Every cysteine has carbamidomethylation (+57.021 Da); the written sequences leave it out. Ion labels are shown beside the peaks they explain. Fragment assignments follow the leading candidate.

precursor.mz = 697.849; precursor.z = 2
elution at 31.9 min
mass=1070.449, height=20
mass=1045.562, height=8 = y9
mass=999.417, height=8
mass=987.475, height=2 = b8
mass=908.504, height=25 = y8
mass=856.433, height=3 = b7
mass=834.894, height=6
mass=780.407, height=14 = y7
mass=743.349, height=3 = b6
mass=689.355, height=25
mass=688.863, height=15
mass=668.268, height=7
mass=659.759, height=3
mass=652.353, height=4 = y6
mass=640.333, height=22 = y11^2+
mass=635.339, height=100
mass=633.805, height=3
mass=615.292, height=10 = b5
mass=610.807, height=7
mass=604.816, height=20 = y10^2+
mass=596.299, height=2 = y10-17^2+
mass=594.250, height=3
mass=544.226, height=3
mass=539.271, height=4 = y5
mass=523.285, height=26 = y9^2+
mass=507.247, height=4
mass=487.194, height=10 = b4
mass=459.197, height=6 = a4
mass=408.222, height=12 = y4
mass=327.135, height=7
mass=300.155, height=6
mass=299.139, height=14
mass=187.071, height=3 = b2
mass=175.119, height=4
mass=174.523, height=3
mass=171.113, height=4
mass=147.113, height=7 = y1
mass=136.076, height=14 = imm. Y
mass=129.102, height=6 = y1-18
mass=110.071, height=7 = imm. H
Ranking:
* DAYHKQIMGGFK (confidence 99%)
Modifications: none | Bonds covered: 9 of 11 | From protein: Protein kinase C and casein kinase substrate in neurons protein 1 (PACSIN1, Q9BY11) | Residues: 119-130 | Taxon: Homo sapiens | Measured neutral mass: 1393.683 Da | Order not fixed by the main ion series: G9-F11

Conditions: Sample from Homo sapiens. Protease: trypsin. Fragmentation type: HCD.